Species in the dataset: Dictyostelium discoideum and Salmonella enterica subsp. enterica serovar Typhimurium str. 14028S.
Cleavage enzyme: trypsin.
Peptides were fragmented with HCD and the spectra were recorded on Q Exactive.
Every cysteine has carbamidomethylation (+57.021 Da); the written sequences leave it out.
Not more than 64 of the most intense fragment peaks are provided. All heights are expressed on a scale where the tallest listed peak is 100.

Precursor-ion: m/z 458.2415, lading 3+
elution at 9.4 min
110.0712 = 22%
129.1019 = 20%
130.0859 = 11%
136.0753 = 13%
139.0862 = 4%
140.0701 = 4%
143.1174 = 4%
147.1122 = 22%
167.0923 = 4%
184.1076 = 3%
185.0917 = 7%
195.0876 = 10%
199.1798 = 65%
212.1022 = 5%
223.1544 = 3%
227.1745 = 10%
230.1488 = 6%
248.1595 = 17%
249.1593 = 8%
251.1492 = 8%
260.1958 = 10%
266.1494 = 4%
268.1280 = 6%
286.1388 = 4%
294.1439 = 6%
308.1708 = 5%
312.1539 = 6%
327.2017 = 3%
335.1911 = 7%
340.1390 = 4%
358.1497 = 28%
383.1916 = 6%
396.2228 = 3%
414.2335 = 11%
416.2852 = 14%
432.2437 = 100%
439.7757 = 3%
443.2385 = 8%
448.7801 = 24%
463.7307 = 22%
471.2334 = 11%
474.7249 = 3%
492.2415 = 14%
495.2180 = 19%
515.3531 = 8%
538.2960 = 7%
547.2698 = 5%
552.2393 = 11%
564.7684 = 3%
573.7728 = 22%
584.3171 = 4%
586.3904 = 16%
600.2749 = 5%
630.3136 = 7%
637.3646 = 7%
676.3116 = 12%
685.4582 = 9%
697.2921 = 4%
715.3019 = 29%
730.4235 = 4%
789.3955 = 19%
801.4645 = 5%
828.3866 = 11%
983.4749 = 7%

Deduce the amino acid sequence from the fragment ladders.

Precursor m/z = 458.2415, charge = 3+, neutral mass = 1371.703 Da.

The y-ion series, read from the C-terminus, with a start of 19.018 (water plus a proton):
y1 147.1122: +128.0944 = K
y2 248.1595: +101.0473 = T
y3 335.1911: +87.0316 = S
y4 432.2437: +97.0526 = P
y5 547.2698: +115.0261 = D
y6 676.3116: +129.0418 = E
y7 789.3955: +113.0839 = L/I
y9 983.4749: +194.0794 = a gap (could be G + H, in either order)
How far from the last y ion to MH+? 389.24 = a gap, not read here

From a start of one proton (1.007), the b ions read from the N-terminal end:
b2 227.1745: +226.1672 = perhaps L/I + L/I
b? 584.3171: +357.1426 = a gap, not read here

The complement of y 983.4749 lies 163.07 from b 227.1745: Y

Result: <226.1672>Y<194.0794>LEDPSTK, incomplete where a mass is shown. Read L as L or I.

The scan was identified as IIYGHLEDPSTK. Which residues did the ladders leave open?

226.1672 = II (calculated 226.168)
194.0794 = GH (calculated 194.080)
Its calculated mass is 1371.703 Da, and the precursor gives 1371.703.

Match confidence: confident
Peak labels: imm H at 110.0712, y1-H2O at 129.1019, y1-NH3 at 130.0859, imm Y at 136.0753, y1 at 147.1122, internal GH-CO at 167.0923, internal PS at 185.0917, internal GH at 195.0876, a2 at 199.1798, internal HL-CO at 223.1544, b2 at 227.1745, y2-H2O at 230.1488, y2 at 248.1595, internal HL at 251.1492, internal PST-H2O at 268.1280, internal PST at 286.1388, internal GHL at 308.1708, y3 at 335.1911, internal YGH at 358.1497, y4-H2O at 414.2335, y4 at 432.2437, y8^2 at 463.7307, b8^2 at 471.2334, y9^2 at 492.2415, internal HLED at 495.2180, y5 at 547.2698, y10-H2O^2 at 564.7684, y10^2 at 573.7728, b5 at 584.3171, y11^2 at 630.3136, y6 at 676.3116, y7 at 789.3955, y9 at 983.4749